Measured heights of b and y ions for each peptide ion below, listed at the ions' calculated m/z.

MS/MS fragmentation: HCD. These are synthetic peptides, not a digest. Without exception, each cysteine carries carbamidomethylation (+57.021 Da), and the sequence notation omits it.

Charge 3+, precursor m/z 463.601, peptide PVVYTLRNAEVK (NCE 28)
147.11:13 = y1
197.13:23 = b2
246.18:22 = y2
296.20:6 = b3
415.25:3 = y7^2+
415.25:3 = b7^2+
459.26:2 = b4
465.77:4 = y8^2+
472.27:1 = b8^2+
507.79:4 = b9^2+
547.30:24 = y9^2+
560.30:2 = y5
560.31:2 = b5
572.31:13 = b10^2+
596.84:100 = y10^2+
646.37:43 = y11^2+
829.49:1 = y7
829.49:1 = b7
930.54:2 = y8
1093.60:2 = y9
1143.62:2 = b10

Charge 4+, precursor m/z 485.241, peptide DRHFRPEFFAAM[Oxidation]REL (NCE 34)
132.10:13 = y1
272.14:4 = b2
313.49:6 = b7^3+
318.16:3 = y5^2+
353.68:2 = y6^2+
356.69:5 = b5^2+
405.21:3 = b6^2+
409.19:1 = b3
417.25:12 = y3
469.73:100 = b7^2+
543.27:90 = b8^2+
564.28:31 = y4
616.80:57 = b9^2+
635.32:37 = y5
652.32:28 = b10^2+
687.84:3 = b11^2+
706.36:14 = y6

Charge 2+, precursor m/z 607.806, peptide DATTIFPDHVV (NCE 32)
118.09:2 = y1
187.07:42 = b2
217.15:4 = y2
283.65:1 = y5^2+
288.12:21 = b3
354.21:30 = y3
357.18:4 = y6^2+
389.17:11 = b4
502.25:3 = b5
566.29:83 = y5
713.36:100 = y6
826.45:20 = y7
927.49:19 = y8
1028.54:5 = y9
1097.53:2 = b10

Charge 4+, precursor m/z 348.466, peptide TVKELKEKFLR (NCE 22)
175.12:6 = y1
201.12:8 = b2
218.14:9 = y3^2+
274.17:1 = y6^3+
282.19:2 = y4^2+
288.20:20 = y2
311.87:67 = y7^3+
319.53:2 = b8^3+
329.22:3 = b3
346.71:6 = y5^2+
354.88:1 = y8^3+
368.55:3 = b9^3+
397.58:100 = y9^3+
406.25:2 = b10^3+
410.76:18 = y6^2+
430.60:62 = y10^3+
435.27:14 = y3
458.26:20 = b4
467.30:7 = y7^2+
478.79:8 = b8^2+
531.82:22 = y8^2+
563.37:4 = y4
595.87:13 = y9^2+
692.41:4 = y5

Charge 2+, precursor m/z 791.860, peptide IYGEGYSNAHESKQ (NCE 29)
147.08:5 = y1
275.17:12 = y2
277.15:48 = b2
334.18:28 = b3
362.20:19 = y3
463.22:8 = b4
491.25:17 = y4
560.75:10 = y10^2+
625.28:10 = y11^2+
628.30:21 = y5
653.79:56 = y12^2+
683.30:4 = b6
699.34:12 = y6
718.83:8 = b13^2+
735.32:70 = y13^2+
813.38:12 = y7
884.38:4 = b8
900.42:41 = y8
955.42:4 = b9
1063.48:14 = y9
1092.47:11 = b10
1120.50:53 = y10
1221.52:14 = b11
1249.54:15 = y11
1306.57:100 = y12
1308.55:7 = b12
1469.63:14 = y13

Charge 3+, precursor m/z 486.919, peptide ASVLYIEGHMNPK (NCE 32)
147.11:5 = y1
159.08:25 = b2
244.17:29 = y2
258.14:9 = b3
313.66:3 = y5^2+
342.17:10 = y6^2+
358.21:19 = y3
371.23:2 = b4
406.69:14 = y7^2+
463.23:42 = y8^2+
489.25:19 = y4
544.76:63 = y9^2+
601.31:37 = y10^2+
626.31:13 = y5
650.84:4 = y11^2+
683.33:63 = y6
694.36:2 = y12^2+
812.37:100 = y7
925.46:69 = y8
1088.52:36 = y9
1201.60:6 = y10

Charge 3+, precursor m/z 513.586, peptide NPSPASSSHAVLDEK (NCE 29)
147.11:21 = y1
212.10:46 = b2
276.16:57 = y2
299.14:11 = b3
406.22:11 = y7^2+
449.74:8 = y8^2+
493.25:39 = y9^2+
504.27:20 = y4
536.77:56 = y10^2+
572.29:37 = y11^2+
603.33:17 = y5
620.81:100 = y12^2+
632.30:6 = b13^2+
664.33:36 = y13^2+
674.37:21 = y6
712.85:7 = y14^2+
811.43:5 = y7
898.46:7 = y8
985.49:7 = y9
1072.53:12 = y10
1143.56:4 = y11

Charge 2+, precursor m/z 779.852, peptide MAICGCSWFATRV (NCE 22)
203.08:4 = b2
274.19:2 = y2
316.17:4 = b3
375.24:3 = y3
446.27:4 = y4
476.20:3 = b4
622.27:5 = y10^2+
678.81:10 = y11^2+
693.25:1 = b6
721.31:5 = b12^2+
779.42:100 = y6
866.45:3 = y7
966.36:1 = b8
1026.48:2 = y8
1083.50:7 = y9
1113.43:1 = b9
1184.47:1 = b10
1243.53:7 = y10

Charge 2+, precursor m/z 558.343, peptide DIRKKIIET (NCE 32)
120.07:10 = y1
229.12:2 = b2
249.11:11 = y2
321.21:9 = b5^2+
362.19:4 = y3
377.75:19 = b6^2+
385.22:7 = b3
434.29:59 = b7^2+
444.29:2 = y7^2+
475.28:1 = y4
498.81:100 = b8^2+
500.83:67 = y8^2+
513.31:7 = b4
603.37:2 = y5
641.41:26 = b5
731.47:2 = y6
754.49:35 = b6
867.58:31 = b7
887.57:1 = y7
996.62:3 = b8

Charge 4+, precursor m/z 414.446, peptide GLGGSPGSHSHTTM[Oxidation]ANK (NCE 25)
171.11:26 = b2
428.53:100 = y12^3+
453.21:7 = y8^2+
457.54:24 = y13^3+
495.56:29 = y15^3+
565.26:7 = y10^2+
580.28:7 = y5
593.77:26 = y11^2+
642.29:77 = y12^2+
685.81:12 = y13^2+

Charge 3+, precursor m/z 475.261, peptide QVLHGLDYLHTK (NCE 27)
147.11:29 = y1
248.16:72 = y2
331.19:74 = y5^2+
385.22:91 = y3
388.70:26 = y6^2+
473.75:51 = y8^2+
498.30:59 = y4
542.28:99 = y9^2+
598.82:100 = y10^2+
639.34:10 = b11^2+
648.36:38 = y11^2+
661.37:91 = y5
763.41:8 = b7
776.39:96 = y6
946.50:52 = y8

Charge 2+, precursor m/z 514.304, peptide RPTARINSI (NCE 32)
132.10:8 = y1
219.13:16 = y2
254.16:4 = b2
291.68:12 = b5^2+
333.18:3 = y3
348.22:3 = b6^2+
355.21:2 = b3
405.24:13 = b7^2+
426.25:9 = b4
436.25:14 = y8^2+
448.76:21 = b8^2+
673.40:5 = y6
774.45:11 = y7
871.50:100 = y8

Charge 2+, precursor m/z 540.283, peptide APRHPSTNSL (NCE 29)
132.10:5 = y1
219.13:20 = y2
323.67:12 = b6^2+
325.20:19 = b3
333.18:5 = y3
374.20:11 = b7^2+
431.22:62 = b8^2+
462.26:100 = b4
474.74:82 = b9^2+
504.76:21 = y9^2+
559.31:11 = b5
618.31:42 = y6
646.34:20 = b6
747.39:17 = b7
755.37:5 = y7
861.43:24 = b8
911.47:6 = y8
948.46:5 = b9